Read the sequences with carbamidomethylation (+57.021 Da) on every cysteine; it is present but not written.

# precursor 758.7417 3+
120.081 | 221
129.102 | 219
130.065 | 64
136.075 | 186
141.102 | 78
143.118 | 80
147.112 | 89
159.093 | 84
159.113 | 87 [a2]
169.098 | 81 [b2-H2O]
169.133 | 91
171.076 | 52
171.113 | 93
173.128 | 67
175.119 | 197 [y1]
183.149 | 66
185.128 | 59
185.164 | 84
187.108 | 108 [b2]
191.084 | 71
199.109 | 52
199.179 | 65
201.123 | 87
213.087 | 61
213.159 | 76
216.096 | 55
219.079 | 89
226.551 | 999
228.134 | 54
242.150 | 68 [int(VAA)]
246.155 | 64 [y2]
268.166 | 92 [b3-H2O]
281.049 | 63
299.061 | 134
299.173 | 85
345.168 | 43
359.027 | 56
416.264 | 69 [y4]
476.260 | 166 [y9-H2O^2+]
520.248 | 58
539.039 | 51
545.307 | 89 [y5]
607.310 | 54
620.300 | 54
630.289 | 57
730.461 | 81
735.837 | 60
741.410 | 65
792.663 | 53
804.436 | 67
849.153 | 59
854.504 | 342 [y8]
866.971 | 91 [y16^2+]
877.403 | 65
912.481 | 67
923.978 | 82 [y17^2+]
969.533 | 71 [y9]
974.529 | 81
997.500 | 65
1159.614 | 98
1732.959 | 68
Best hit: VSVAANPSHLETVDPVLEGIAR (confidence 0.90)
Mods: none; Molecular formula: C99H164N28O33; Theoretical neutral mass: 2273.2016 Da; Precursor mass error: +0.8 ppm; Bond coverage: 9 of 21; Neutral mass: 2273.203 Da

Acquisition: The sample: material: tomb wall material. Digestion was done with trypsin. Mass spectrometer used: Orbitrap Exploris 480.